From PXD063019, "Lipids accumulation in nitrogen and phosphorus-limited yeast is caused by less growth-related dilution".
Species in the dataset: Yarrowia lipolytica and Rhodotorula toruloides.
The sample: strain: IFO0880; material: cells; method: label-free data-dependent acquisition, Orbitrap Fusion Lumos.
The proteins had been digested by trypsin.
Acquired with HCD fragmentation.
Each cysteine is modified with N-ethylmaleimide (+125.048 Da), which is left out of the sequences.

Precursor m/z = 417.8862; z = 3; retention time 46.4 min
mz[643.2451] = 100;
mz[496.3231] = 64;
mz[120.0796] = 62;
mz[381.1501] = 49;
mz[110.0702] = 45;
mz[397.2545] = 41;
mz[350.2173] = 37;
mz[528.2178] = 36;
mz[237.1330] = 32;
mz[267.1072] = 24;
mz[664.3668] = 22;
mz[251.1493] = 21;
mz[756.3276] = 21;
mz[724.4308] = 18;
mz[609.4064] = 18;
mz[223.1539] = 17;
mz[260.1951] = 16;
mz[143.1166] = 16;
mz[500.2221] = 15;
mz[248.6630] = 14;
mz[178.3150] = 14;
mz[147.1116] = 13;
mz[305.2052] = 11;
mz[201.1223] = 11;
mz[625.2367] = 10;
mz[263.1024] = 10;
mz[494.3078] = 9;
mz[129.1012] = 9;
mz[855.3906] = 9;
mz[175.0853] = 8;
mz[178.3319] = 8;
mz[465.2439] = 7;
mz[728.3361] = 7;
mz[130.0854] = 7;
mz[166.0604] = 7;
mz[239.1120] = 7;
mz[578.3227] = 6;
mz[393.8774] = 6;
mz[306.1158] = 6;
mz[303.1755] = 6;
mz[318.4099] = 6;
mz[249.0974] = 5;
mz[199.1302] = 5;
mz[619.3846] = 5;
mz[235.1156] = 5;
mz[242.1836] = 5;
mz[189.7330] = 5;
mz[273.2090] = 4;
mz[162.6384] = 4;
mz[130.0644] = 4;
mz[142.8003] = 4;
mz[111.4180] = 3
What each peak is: y1 +K = 147.1116 | y2 +I = 260.1951 | y3 +H = 397.2545 | y3++ = 199.1302 | y4 +V = 496.3231 | y4++ = 248.6630 | y5 +I = 609.4064 | y5++ = 305.2052 | y6 +D = 724.4308 | b2 +HE = 267.1072 | b4 +GG = 381.1501 | b5 +F = 528.2178 | b6 +D = 643.2451 | b7 +I = 756.3276 | b8 +V = 855.3906 | y1-H2O = 129.1012 | y1-NH3 = 130.0854 | y2-H2O = 242.1836 | b2-H2O = 249.0974 | b3-H2O = 306.1158 | b6-H2O = 625.2367 | a2 = 239.1120 | a5 = 500.2221 | a7 = 728.3361 | int. HI-CO = 223.1539 | int. VH = 237.1330 | int. HI = 251.1493 | int. FD = 263.1024 | int. IVH = 350.2173 | int. DIVH = 465.2439 | imm. H = 110.0702 | imm. F = 120.0796
Assignment: HEGGFDIVHIK, probability 99%
PTMs: none | Molecular formula: C57H86N16O16 | Theoretical neutral mass: 1250.6408 Da | Precursor error: -3.2 ppm | Matched intensity: 83% | Protein: Small ribosomal subunit protein eS4 (RPS4, O59950) | Taxon: Yarrowia lipolytica | Neutral mass: 1250.637 Da